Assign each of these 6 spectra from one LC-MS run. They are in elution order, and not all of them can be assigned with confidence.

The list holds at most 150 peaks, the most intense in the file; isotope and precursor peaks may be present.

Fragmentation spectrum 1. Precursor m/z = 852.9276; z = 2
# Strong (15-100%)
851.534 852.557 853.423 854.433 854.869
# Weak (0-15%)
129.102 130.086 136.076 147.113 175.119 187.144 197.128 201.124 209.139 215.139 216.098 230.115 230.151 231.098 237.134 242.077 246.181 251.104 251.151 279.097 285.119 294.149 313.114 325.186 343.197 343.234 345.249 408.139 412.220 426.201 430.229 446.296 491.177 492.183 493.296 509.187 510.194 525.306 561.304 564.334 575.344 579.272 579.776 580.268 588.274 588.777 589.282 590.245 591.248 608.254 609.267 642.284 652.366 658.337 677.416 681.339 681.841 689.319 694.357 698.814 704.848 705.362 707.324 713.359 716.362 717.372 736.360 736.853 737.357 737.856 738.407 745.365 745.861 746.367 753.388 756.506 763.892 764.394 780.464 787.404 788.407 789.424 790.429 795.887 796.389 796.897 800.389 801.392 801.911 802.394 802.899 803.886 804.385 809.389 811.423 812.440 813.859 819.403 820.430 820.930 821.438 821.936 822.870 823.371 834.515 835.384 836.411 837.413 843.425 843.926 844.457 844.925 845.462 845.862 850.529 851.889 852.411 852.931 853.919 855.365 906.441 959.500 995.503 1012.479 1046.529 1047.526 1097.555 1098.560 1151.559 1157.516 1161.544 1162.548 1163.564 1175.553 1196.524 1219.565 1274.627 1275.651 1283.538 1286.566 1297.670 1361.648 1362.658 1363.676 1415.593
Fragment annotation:
y1 147.113
y2 246.181
y3 343.234
y6 716.362
y7 844.457
y9 1046.529
y10 1161.544
y11 1274.627
y12^2 681.339
y14^2 795.887
b2 215.139
b3 343.197
b4 430.229
b6 658.337
b7 745.365
y1-H2O 129.102
y1-NH3 130.086
y6-CH4SO 652.366
y7-CH4SO 780.464
y12-CH4SO 1297.670
y13-H2O^2 736.360
y13-NH3^2 736.853
y14-CH4SO^2 763.892
b2-H2O 197.128
b3-H2O 325.186
b4-H2O 412.220
b5-H2O 525.306
a2 187.144
a7 717.372
parent-CH4SO^2 820.430
parent-H2O^2 843.425
y12^2 13C 681.841
y13-NH3^2 13C 737.357
y13-NH3^2 13C2 737.856
b7 13C 746.367
y14-CH4SO^2 13C 764.394
y14^2 13C 796.389
y14^2 13C2 796.897
parent-CH4SO^2 13C 820.930
parent-CH4SO^2 13C2 821.438
parent-CH4SO^2 13C3 821.936
parent-H2O^2 13C 843.926
y7 13C 845.462
y9 13C 1047.526
y10 13C 1162.548
Match: LTQSLDSDKPM[Oxidation]EPVK selected as M+1
Reliability: 99%
Chemical formula: C72H122N18O27S
Intensity explained: 16%
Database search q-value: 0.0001
Taxon: Homo sapiens
Order not shown by the fragments: P10-E12

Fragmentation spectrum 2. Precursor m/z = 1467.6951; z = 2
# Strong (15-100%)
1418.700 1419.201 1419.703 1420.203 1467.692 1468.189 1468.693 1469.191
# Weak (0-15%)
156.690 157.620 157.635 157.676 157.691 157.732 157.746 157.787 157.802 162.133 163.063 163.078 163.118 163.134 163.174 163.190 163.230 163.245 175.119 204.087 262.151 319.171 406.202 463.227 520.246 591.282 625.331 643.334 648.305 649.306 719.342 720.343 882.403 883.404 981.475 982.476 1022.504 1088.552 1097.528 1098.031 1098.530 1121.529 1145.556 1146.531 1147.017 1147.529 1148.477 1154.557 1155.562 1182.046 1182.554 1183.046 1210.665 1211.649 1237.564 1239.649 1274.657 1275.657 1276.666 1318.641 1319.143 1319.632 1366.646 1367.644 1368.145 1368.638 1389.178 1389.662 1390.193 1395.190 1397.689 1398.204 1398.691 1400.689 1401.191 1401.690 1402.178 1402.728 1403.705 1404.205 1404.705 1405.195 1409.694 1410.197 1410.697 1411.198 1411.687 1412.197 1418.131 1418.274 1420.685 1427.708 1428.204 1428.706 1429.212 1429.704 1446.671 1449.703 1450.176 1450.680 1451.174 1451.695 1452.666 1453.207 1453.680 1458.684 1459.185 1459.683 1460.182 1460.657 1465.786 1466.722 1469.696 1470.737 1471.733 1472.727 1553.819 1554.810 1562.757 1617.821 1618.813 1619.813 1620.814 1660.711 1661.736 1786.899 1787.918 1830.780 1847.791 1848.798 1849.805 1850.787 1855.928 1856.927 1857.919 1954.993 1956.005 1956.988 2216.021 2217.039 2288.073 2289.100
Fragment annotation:
y1 175.119
y2 262.151
y3 319.171
y4 406.202
y5 463.227
y6 520.246
y7 591.282
y8 648.305
y9 719.342
y10 882.403
y11 981.475
y12 1148.477
y18 1660.711
y24^2 1146.531
y25^2 1182.046
y29^2 1367.644
b7 643.334
b13 1274.657
b19 1786.899
b22 2216.021
y13-H3PO4 1121.529
y16-H3PO4 1366.646
y18-H3PO4 1562.757
y24-H3PO4^2 1097.528
y26-NH3^2 1237.564
y29-H3PO4^2 1318.641
b7-H2O 625.331
b20-H3PO4 1855.928
b21-H3PO4 1954.993
parent-H3PO4^2 1418.700
parent-H2O^2 1458.684
parent^2 1467.692
y8 13C 649.306
y9 13C 720.343
y10 13C 883.404
y11 13C 982.476
y24-H3PO4^2 13C 1098.031
y24-H3PO4^2 13C2 1098.530
y25^2 13C 1182.554
y25^2 13C2 1183.046
b13 13C 1275.657
b13 13C2 1276.666
y29-H3PO4^2 13C 1319.143
y29^2 13C 1368.145
y29^2 13C2 1368.638
parent-H3PO4^2 13C 1419.201
parent-H3PO4^2 13C2 1419.703
parent-H3PO4^2 13C3 1420.203
parent-H2O^2 13C 1459.185
parent-H2O^2 13C2 1459.683
parent-H2O^2 13C3 1460.182
parent^2 13C 1468.189
parent^2 13C2 1468.693
parent^2 13C3 1469.191
b20-H3PO4 13C 1856.927
b20-H3PO4 13C2 1857.919
b21-H3PO4 13C 1956.005
b22 13C 2217.039
Match: SLGSVQAPSYGARPVSSAAS[Phospho]VYAGAGGSGSR
Reliability: 30%
Also possible: SLGSVQAPSYGARPVSS[Phospho]AASVYAGAGGSGSR 30%; SLGSVQAPSYGARPVS[Phospho]SAASVYAGAGGSGSR 25%; something else 15%
Taxon: Homo sapiens

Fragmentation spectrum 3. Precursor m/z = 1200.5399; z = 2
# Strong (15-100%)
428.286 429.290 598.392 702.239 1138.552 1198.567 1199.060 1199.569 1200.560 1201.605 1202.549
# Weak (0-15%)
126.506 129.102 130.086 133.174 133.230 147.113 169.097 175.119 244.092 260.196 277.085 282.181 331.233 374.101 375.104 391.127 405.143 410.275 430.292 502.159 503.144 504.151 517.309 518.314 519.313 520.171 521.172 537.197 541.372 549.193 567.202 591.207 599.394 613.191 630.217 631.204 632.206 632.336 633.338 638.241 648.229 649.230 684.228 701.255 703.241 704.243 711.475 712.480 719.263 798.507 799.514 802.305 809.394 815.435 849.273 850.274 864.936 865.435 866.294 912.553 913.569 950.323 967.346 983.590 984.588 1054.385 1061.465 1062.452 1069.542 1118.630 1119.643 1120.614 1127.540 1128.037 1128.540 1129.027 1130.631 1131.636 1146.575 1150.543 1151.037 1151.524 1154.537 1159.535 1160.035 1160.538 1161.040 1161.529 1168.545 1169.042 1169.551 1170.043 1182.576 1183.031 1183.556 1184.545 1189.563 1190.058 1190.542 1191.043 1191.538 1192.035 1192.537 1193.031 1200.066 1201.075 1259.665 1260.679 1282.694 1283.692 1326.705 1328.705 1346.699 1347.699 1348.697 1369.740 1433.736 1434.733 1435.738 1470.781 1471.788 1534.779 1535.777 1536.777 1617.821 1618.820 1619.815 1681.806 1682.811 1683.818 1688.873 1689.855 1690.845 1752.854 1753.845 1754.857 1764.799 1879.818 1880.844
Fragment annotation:
y1 147.113
y2 260.196
y3 331.233
y4 428.286
y5 541.372
y6 598.392
y7 711.475
y8 798.507
y9 912.553
y10 983.590
y11 1130.631
y12 1259.665
y13 1346.699
y14 1433.736
y15 1534.779
b2 244.092
b7 866.294
b8 967.346
b9 1054.385
y1-H2O 129.102
y1-NH3 130.086
y4-H2O 410.275
y13-CH4SO 1282.694
y14-CH4SO 1369.740
y15-CH4SO 1470.781
b7-NH3 849.273
b8-NH3 950.323
parent-CH4SO^2 1168.545
parent-H2O^2 1191.538
internal-LPA 282.181
y4 13C 429.290
y4 13C2 430.292
y6 13C 599.394
y7 13C 712.480
y8 13C 799.514
b7-NH3 13C 850.274
y10 13C 984.588
y11 13C 1131.636
parent-CH4SO^2 13C 1169.042
parent-CH4SO^2 13C2 1169.551
parent-CH4SO^2 13C3 1170.043
parent-H2O^2 13C 1192.035
parent-H2O^2 13C2 1192.537
parent-H2O^2 13C3 1193.031
y12 13C 1260.679
y13-CH4SO 13C 1283.692
y13 13C 1347.699
y13 13C2 1348.697
y14 13C 1434.733
y14 13C2 1435.738
y15-CH4SO 13C 1471.788
y15 13C 1535.777
y15 13C2 1536.777
Match: QDMEQAM[Dioxidation]TSSEM[Oxidation]ANSLGLPALK
Reliability: 70%
Also possible: QDM[Dioxidation]EQAMTSSEM[Oxidation]ANSLGLPALK 20%
Taxon: Homo sapiens

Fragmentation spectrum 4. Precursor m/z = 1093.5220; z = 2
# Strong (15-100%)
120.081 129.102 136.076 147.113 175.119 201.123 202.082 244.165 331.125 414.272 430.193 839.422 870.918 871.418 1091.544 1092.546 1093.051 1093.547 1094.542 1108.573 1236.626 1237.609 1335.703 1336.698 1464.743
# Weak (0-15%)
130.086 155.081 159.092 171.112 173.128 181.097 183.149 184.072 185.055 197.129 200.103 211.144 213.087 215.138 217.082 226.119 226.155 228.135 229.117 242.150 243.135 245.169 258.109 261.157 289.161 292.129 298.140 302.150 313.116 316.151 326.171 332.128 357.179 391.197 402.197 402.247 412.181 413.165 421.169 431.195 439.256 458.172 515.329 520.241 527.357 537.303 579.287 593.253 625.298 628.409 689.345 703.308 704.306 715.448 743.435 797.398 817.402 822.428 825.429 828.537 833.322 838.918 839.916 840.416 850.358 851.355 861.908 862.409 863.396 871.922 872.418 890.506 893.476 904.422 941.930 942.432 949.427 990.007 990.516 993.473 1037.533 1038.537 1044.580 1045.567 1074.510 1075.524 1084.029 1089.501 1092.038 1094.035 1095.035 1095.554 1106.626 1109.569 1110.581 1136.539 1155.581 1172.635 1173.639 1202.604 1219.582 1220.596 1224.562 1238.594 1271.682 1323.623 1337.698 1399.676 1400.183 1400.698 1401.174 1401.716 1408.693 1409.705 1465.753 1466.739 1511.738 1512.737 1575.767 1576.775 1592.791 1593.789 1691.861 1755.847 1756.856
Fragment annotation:
y1 147.113
y2 244.165
y4 414.272
y5 527.357
y6 628.409
y7 743.435
y8 890.506
y9 1037.533
y10 1108.573
y11 1236.626
y12 1335.703
y13 1464.743
y14 1592.791
y15 1755.847
b2 202.082
b3 331.125
b4 430.193
b5 593.253
b7 850.358
b8 949.427
y1-H2O 129.102
y1-NH3 130.086
y2-H2O 226.155
y10-NH3 1091.544
y11-CH4SO 1172.635
y14-NH3 1575.767
y15-CH4SO 1691.861
b2-H2O 184.072
b2-NH3 185.055
b3-H2O 313.116
b4-H2O 412.181
b4-NH3 413.165
b6-H2O 703.308
a4 402.197
parent-H2O^2 1084.029
internal-LG 171.112
internal-IP-CO 183.149
internal-TL-H2O 197.129
internal-QA 200.103
internal-EV-CO 201.123
internal-IP 211.144
internal-TL 215.138
internal-SE 217.082
internal-VQ 228.135
internal-EV 229.117
internal-QE 258.109
internal-YQ 292.129
internal-SEV-H2O 298.140
internal-SEV 316.151
internal-QEV 357.179
internal-VYQ 391.197
internal-YQE 421.169
internal-EVYQ 520.241
imm. F 120.081
imm. Y 136.076
y2 13C 245.169
b3 13C 332.128
b4 13C 431.195
b6-H2O 13C 704.306
b7 13C 851.355
y9 13C 1038.537
y10-NH3 13C 1092.546
y10-NH3 13C2 1093.547
y10-NH3 13C3 1094.542
y10 13C 1109.569
y10 13C2 1110.581
y11-CH4SO 13C 1173.639
y12 13C 1336.698
y12 13C2 1337.698
y13 13C 1465.753
y14-NH3 13C 1576.775
y14 13C 1593.789
y15 13C 1756.856
Match: NSEVYQEVQAM[Oxidation]FDTLGIPK selected as M+1
Reliability: 90%
Chemical formula: C96H149N23O33S
Intensity explained: 63%
Taxon: Homo sapiens
Order not shown by the fragments: N1-S2, G16-I17

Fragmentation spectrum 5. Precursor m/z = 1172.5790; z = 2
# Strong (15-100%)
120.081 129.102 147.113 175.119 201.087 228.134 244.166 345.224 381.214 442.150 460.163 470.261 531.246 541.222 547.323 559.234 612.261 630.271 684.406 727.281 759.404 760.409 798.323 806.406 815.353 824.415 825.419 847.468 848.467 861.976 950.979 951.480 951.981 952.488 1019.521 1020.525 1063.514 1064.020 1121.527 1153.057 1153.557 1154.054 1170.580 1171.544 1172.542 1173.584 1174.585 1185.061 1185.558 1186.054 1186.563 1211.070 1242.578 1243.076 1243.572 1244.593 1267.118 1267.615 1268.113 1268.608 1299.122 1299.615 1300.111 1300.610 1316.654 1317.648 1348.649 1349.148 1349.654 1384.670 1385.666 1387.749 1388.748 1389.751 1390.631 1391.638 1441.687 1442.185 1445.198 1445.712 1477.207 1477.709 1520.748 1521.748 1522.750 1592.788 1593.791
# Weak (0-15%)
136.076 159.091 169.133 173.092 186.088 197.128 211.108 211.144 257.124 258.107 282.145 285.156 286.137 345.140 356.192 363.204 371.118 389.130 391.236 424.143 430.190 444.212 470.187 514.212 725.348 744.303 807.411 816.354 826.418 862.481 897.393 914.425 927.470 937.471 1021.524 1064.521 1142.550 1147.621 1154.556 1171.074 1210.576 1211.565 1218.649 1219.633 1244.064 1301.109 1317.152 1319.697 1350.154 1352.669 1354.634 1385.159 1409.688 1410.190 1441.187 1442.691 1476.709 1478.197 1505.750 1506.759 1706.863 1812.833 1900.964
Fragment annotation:
y1 147.113
y2 244.166
y3 391.236
y5 547.323
y7 759.404
y13 1520.748
y17 1900.964
y17^2 950.979
b2 228.134
b4 444.212
b7 725.348
b8 824.415
y1-H2O 129.102
b2-NH3 211.108
b8-H2O 806.406
internal-PPS 282.145
internal-QTD 345.140
internal-PPSV 381.214
imm. F 120.081
imm. Y 136.076
y7 13C 760.409
b8-H2O 13C 807.411
b8 13C 825.419
b8 13C2 826.418
y17^2 13C 951.480
y17^2 13C2 951.981
y17^2 13C3 952.488
y13 13C 1521.748
y13 13C2 1522.750
Match: VQTDPPSVPIC[Carbamidomethyl]DLYPN[Deamidated]GVFPK
Reliability: 98%
Chemical formula: C107H162N24O33S
Intensity explained: 30%
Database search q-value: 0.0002
Taxon: Homo sapiens
Order not shown by the fragments: V1-Q2, T3-D4, P5-S7, P9-Y14, P15-N16, G17-V18

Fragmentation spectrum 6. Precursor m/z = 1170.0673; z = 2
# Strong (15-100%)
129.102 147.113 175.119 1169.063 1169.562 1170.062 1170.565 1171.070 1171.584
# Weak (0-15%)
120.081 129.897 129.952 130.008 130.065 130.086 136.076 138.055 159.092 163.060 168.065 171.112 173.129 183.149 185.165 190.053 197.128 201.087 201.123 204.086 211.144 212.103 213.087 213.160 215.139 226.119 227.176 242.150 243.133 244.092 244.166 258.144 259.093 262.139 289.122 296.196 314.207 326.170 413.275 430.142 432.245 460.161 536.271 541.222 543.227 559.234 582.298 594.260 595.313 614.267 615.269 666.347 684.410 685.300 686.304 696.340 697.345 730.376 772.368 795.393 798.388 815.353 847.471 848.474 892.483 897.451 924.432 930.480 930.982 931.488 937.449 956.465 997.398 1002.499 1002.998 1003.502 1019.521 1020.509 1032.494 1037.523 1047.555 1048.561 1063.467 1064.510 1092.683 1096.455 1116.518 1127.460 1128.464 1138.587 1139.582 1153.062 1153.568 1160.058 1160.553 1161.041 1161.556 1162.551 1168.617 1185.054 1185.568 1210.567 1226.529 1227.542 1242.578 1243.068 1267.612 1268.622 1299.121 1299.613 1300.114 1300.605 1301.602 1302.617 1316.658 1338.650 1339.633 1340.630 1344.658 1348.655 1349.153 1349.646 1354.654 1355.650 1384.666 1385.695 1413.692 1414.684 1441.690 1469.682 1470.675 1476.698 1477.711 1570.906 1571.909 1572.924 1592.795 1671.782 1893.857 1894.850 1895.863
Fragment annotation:
y1 147.113
y2 262.139
y4 432.245
y5 595.313
y6 666.347
y8 924.432
y9 1037.523
b2 244.092
b8 795.393
y1-H2O 129.102
y1-NH3 130.086
parent^2 1170.062
imm. Y 136.076
parent^2 13C 1170.565
parent^2 13C2 1171.070
Match: QN[Deamidated]GIGINPYC[Carbamidomethyl]ALIEEAYGLDK
Reliability: 70%
Also possible: Q[Deamidated]NGIGINPYC[Carbamidomethyl]ALIEEAYGLDK 15%; something else 15%

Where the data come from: Species sampled: Homo sapiens. Conditions of this sample: strain: SUM159; material: cancer cells; resistance: MZ1-resistant; extract: total proteome. Digestion of the proteins employed trypsin. For these spectra the fragmentation method was HCD.